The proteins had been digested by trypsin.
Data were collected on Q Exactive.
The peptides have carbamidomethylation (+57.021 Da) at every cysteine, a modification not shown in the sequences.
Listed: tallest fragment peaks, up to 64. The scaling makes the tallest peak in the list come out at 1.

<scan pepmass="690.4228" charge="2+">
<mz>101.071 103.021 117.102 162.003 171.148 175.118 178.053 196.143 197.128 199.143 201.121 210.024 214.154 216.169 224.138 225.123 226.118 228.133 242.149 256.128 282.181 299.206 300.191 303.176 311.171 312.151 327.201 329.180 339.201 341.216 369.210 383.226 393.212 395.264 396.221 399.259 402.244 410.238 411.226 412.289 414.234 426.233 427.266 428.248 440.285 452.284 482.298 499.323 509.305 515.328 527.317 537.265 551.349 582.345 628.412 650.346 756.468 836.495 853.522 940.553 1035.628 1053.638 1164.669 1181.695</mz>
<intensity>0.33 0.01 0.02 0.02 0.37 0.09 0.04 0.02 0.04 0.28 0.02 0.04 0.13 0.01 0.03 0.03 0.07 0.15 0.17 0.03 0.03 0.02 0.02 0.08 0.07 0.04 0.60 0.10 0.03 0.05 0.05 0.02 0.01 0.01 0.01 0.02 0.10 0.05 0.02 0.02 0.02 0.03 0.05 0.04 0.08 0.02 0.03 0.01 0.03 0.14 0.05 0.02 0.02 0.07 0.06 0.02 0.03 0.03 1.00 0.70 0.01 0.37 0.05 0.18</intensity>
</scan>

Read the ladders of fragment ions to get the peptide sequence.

A precursor at m/z 690.4228 with charge 2+ means a neutral mass of 1378.831 Da.

y ions in order from the C-terminus, measured from water plus a proton (19.018):
y1 175.118: +156.100 = R
y2 303.176: +128.058 = Q
y3 402.244: +99.068 = V
y4 515.328: +113.084 = L/I
y5 628.412: +113.084 = L/I
y6 756.468: +128.056 = Q
y7 853.522: +97.054 = P
y8 940.553: +87.031 = S
y9 1053.638: +113.085 = L/I
y10 1181.695: +128.057 = Q
Subtracting the last y ion from MH+: 198.14 = perhaps V + V

From the N-terminus, the b series, with one proton (1.007) as its origin:
b2 199.143: +198.136 = perhaps V + V
b3 327.201: +128.058 = Q
b4 440.285: +113.084 = L/I
b5 527.317: +87.032 = S

Putting the steps together: (198.136 Da)QLSPQLLVQR. This is not a full sequence. L stands for leucine or isoleucine, which have the same mass.

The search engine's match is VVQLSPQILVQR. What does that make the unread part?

Gap 198.136 -> VV (198.137)
The peptide's calculated mass is 1378.830 Da.

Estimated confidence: 99%
Explained peaks: 175.118 is y1, 303.176 is y2, 402.244 is y3, 515.328 is y4, 628.412 is y5, 756.468 is y6, 853.522 is y7, 427.266 is y7^2, 940.553 is y8, 1053.638 is y9, 1181.695 is y10, 199.143 is b2, 327.201 is b3, 440.285 is b4, 527.317 is b5, 836.495 is y7-NH3, 1035.628 is y9-H2O, 1164.669 is y10-NH3, 582.345 is y10-H2O^2, 509.305 is b5-H2O, 171.148 is a2, 299.206 is a3, 412.289 is a4, 499.323 is a5, 201.121 is internal-LS, 214.154 is internal-QL-CO, 226.118 is internal-PQ, 228.133 is internal-VQ, 242.149 is internal-QL, 311.171 is internal-QLS-H2O, 329.180 is internal-QLS, 339.201 is internal-PQI, 341.216 is internal-VQL, 426.233 is internal-QLSP, 428.248 is internal-VQLS, 452.284 is internal-PQIL, 551.349 is internal-PQILV, 101.071 is imm Q